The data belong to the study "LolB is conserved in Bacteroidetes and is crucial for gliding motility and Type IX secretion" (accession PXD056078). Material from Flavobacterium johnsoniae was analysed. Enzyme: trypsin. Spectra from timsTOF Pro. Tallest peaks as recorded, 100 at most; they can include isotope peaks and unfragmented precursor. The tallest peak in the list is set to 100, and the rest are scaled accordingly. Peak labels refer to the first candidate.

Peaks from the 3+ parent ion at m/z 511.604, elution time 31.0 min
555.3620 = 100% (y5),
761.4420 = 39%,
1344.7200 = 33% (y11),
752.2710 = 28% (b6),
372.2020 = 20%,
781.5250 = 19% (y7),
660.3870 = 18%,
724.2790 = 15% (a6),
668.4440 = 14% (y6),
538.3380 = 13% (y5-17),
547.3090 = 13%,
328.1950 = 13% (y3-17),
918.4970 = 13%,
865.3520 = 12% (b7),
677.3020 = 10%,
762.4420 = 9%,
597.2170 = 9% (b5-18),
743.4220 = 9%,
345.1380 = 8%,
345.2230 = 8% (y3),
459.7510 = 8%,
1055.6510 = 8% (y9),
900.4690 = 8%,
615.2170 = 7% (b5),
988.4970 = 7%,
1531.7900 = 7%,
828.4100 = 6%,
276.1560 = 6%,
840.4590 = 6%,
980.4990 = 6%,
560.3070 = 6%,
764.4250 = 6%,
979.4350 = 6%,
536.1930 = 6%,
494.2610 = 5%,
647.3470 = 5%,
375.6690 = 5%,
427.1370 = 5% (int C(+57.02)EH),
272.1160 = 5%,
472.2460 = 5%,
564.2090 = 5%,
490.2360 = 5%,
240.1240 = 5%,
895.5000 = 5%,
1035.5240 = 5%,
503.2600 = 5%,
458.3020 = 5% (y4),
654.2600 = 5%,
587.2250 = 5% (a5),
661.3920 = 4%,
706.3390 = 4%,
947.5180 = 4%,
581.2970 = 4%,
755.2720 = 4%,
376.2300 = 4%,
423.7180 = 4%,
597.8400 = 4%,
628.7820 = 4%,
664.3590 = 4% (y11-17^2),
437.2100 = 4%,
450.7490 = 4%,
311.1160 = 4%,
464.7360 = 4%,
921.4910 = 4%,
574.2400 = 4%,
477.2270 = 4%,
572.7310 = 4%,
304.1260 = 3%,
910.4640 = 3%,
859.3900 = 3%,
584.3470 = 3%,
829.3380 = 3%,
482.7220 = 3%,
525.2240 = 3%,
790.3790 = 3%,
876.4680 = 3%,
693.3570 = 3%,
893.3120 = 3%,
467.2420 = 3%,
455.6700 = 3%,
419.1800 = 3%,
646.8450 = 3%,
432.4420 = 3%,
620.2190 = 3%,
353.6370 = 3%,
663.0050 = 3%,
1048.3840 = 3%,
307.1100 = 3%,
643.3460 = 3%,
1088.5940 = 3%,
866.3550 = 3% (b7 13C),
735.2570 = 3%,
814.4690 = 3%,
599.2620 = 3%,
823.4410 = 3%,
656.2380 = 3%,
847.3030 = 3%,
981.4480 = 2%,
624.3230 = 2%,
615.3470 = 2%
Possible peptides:
1) STC(+57.02)EHHLLPIIGR (confidence 99%)
Modifications: carbamidomethylation on C3; Chemical formula: C66H109N21O19S; Bond coverage: 8 of 12; Protein: GTP cyclohydrolase 1 (folE, A5FHM7); Protein's organism: Flavobacterium johnsoniae; Precursor neutral mass: 1531.790 Da; Order not shown by the fragments: S1-T2, C3-E4, I11-R13